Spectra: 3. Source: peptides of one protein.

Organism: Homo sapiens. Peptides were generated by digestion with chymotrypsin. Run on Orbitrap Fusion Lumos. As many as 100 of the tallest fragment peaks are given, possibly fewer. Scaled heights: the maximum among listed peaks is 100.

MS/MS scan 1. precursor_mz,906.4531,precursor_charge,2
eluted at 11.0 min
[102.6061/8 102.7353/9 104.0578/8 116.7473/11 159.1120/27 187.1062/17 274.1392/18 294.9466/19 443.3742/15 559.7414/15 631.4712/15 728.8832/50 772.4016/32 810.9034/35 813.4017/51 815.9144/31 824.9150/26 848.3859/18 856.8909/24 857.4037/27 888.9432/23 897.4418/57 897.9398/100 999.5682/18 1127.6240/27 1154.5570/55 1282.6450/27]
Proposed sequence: SVSGAQKGRKQGGSQSSY
Confidence: 99%
Fragment annotation: parent-NH3++ = 897.9398, parent-H2O++ = 897.4418, y11 = 1154.5570, y16++ = 813.4017, b15++ = 728.8832, b16++ = 772.4016, b17++ = 815.9144, a2 = 159.1120, y12 = 1282.6450, b11 = 1127.6240, b3 = 274.1392, b10 = 999.5682, b2 = 187.1062

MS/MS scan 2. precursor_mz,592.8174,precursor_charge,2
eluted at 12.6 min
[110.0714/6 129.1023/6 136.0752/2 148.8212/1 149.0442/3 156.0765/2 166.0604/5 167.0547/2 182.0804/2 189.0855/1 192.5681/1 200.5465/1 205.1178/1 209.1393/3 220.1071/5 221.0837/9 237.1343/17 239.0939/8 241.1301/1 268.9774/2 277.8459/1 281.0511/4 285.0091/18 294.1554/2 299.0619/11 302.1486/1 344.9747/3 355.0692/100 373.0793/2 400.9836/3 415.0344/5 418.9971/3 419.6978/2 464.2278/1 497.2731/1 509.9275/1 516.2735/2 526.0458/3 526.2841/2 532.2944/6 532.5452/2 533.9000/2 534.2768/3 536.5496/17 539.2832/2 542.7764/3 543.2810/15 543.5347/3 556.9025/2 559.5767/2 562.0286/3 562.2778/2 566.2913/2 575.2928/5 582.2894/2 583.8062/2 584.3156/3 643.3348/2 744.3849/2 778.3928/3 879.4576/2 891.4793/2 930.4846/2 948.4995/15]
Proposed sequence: VHGLSKEQTSV
Confidence: 99%
Fragment annotation: b2 = 237.1343, y10++ = 543.2810, y9 = 948.4995, immonium H = 110.0714, y7 = 778.3928, b10++ = 534.2768, a2 = 209.1393, parent-H2O++ = 583.8062, y9-H2O = 930.4846, y8 = 891.4793, b3 = 294.1554, y2 = 205.1178

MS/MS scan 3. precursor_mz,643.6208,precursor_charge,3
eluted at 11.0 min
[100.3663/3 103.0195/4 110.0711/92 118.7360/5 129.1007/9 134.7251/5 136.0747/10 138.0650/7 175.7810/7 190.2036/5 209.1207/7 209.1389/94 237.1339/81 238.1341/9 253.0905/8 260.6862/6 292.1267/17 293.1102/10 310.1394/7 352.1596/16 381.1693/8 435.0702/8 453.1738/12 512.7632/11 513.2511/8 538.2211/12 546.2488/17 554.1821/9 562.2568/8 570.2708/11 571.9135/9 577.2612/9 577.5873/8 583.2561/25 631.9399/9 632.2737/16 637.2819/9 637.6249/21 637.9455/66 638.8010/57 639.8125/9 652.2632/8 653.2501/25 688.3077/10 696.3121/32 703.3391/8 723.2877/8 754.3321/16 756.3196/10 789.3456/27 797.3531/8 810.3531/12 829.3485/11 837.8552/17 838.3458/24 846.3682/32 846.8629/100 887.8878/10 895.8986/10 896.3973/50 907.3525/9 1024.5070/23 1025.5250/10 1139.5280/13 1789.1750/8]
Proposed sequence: HVDAN[Deamidated]DHDQSRKSQQY
Confidence: 98%
Fragment annotation: y14++ = 846.8629, a2 = 209.1389, immonium H = 110.0711, b2 = 237.1339, parent-NH3+++ = 637.9455, y10++ = 638.8010, y15++ = 896.3973, y11++ = 696.3121, y13++ = 789.3456, b6 = 653.2501, y14-NH3++ = 838.3458, y8 = 1024.5070, parent-H2O+++ = 637.6249, y14-H2O++ = 837.8552, y2-H2O = 292.1267, b3 = 352.1596, y9 = 1139.5280, b14++ = 810.3531, b5 = 538.2211, b8++ = 453.1738, y9++ = 570.2708, y8++ = 512.7632, y15-NH3++ = 887.8878, immonium Y = 136.0747, y2-NH3 = 293.1102, internal DH = 253.0905, y2 = 310.1394

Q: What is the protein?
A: Semenogelin-1 (SEMG1, P04279).

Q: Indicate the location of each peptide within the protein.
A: HVDANDHDQSRKSQQY (70-85), VHGLSKEQTSV (168-178), SVSGAQKGRKQGGSQSSY (177-194).

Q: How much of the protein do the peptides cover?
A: 43 of 462 residues (9%).